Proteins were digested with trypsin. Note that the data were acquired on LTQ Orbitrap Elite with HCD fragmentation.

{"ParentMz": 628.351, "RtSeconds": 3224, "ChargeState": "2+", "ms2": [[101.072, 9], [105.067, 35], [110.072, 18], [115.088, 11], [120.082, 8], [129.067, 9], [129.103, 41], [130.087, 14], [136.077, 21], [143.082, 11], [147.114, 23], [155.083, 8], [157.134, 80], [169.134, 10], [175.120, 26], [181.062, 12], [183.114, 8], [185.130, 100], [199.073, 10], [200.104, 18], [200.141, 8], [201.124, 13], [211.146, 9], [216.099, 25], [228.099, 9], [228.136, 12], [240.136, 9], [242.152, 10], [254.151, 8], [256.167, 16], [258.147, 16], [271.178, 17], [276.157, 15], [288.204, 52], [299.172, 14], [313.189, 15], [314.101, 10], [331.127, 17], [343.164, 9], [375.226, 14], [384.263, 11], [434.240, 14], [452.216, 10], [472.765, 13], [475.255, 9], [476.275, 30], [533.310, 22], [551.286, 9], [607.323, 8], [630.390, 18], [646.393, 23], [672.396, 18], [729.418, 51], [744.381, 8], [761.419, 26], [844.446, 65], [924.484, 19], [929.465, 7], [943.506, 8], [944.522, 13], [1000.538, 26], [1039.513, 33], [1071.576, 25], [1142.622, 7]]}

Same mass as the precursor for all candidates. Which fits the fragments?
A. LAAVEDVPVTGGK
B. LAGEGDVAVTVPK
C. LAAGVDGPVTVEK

(C)

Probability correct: 0.99
Peak annotations: 185.130: b2; 157.134: a2; 844.446: y8; 729.418: y7; 129.103: y1-H2O; 476.275: y4; 1000.538: y10; 1071.576: y11; 147.114: y1; 200.104: int. AAG; 672.396: y6; 258.147: y2-H2O; 256.167: b3; 313.189: b4; 276.157: y2; 375.226: y3; 130.087: y1-NH3; 299.172: int. AAGV; 201.124: int. VT; 228.136: int. AGV; 115.088: int. AA-CO; 143.082: int. AA; 129.067: int. AG; 343.164: int. AGVD; 101.072: int. AG-CO; 155.083: int. GP; 183.114: int. VT-H2O; 943.506: y9; 254.151: int. GPV; 1142.622: y12
Probable second peptide in the scan: SQDYDIVTGTR [z=2] - 175.120: y1; 216.099: b2; 331.127: b3; 434.240: y4; 533.310: y5; 646.393: y6; 761.419: y7; 924.484: y8; 1039.513: y9